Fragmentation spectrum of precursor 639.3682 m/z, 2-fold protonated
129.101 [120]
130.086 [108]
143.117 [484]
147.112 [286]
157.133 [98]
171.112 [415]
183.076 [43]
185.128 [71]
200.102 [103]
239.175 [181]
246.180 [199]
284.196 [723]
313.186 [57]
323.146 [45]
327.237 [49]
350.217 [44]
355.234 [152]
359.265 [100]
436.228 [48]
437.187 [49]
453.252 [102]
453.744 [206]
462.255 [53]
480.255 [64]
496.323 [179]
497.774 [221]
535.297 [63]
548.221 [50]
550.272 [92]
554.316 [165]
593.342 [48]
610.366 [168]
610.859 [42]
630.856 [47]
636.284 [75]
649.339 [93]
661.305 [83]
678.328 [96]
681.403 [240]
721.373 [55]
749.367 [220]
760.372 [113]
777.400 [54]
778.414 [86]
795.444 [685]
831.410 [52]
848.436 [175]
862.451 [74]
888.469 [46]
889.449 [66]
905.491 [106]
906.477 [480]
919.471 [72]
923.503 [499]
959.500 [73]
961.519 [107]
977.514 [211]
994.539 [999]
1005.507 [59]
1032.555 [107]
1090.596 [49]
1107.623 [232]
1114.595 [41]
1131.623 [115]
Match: GLLAQNANHLVK
Confidence: high
Mods: none | Elemental formula: C56H96N18O16 | Monoisotopic mass: 1276.7252 Da | Precursor mass error: -2.6 ppm | Share of listed intensity explained: 79% | Cleavages seen: 11 of 11 | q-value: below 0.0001 | Protein: FAD dependent oxidoreductase (Fjoh_4885, A5FA78) | Position in protein: 84-95 | Taxon: Flavobacterium johnsoniae | Order taken from the database: none
Explained peaks: [(129.101, "y1-H2O"), (130.086, "y1-NH3"), (143.117, "a2"), (147.112, "y1"), (157.133, "LA-CO internal"), (171.112, "b2"), (185.128, "LA internal"), (200.102, "AQ internal"), (246.180, "y2"), (284.196, "b3"), (313.186, "LAQ internal"), (323.146, "ANH internal"), (327.237, "a4"), (350.217, "HLV internal"), (355.234, "b4"), (359.265, "y3"), (436.228, "ANHL internal"), (437.187, "NANH internal"), (453.744, "y8-NH3++"), (462.255, "y8++"), (496.323, "y4"), (497.774, "y9++"), (554.316, "y10++"), (593.342, "y5-NH3"), (610.366, "y5"), (610.859, "y11++"), (630.856, "parent-NH3++"), (681.403, "y6"), (778.414, "y7-NH3"), (795.444, "y7"), (906.477, "y8-NH3"), (919.471, "b9"), (923.503, "y8"), (977.514, "y9-NH3"), (994.539, "y9"), (1032.555, "b10"), (1090.596, "y10-NH3"), (1107.623, "y10"), (1114.595, "b11-NH3"), (1131.623, "b11")]

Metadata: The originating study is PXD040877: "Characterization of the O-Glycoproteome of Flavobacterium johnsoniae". Sample species: Flavobacterium johnsoniae UW101. Sample conditions: strain: UW101; extract: SDS-PAGE gel bands, trypsin digest. The peptides come from proteins digested with trypsin. The instrument was Orbitrap Fusion Lumos.